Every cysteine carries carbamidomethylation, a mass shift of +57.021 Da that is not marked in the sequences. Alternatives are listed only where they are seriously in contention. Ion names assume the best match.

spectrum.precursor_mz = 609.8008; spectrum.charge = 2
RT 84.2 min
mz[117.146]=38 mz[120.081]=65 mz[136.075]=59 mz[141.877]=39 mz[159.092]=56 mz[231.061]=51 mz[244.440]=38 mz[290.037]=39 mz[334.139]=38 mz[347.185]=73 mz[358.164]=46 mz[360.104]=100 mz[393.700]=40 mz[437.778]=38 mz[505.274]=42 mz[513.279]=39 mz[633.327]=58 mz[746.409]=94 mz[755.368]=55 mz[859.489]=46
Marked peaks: {"505.274": "y4", "633.327": "y5", "746.409": "y6", "859.489": "y7", "231.061": "b2", "360.104": "b3"}
Best match: DDELLQTQTR
Assignment confidence: almost certain
Modified residues: none; Molecular formula: C49H83N15O21; Theoretical neutral mass: 1217.5888 Da; Mass error: -1.4 ppm; Matched intensity: 37%; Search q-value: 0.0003; Source protein: NAD(P)-binding domain-containing protein (LOC112291703, A0A7I3ZT80); Species: Physcomitrium patens; Observed mass: 1217.587 Da; Residues whose order the peaks leave open: T7-R10

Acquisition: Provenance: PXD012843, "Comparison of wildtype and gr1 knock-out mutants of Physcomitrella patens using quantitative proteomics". Sample from Physcomitrium patens. Experimental condition: material: protonema; treatment: high light; time: 1 h; mixed genotypes: wild type background (plastid roGFP2 sensor line) and gr1 knockout. Proteins were proteolysed with trypsin. Spectra were recorded on Q Exactive using HCD fragmentation.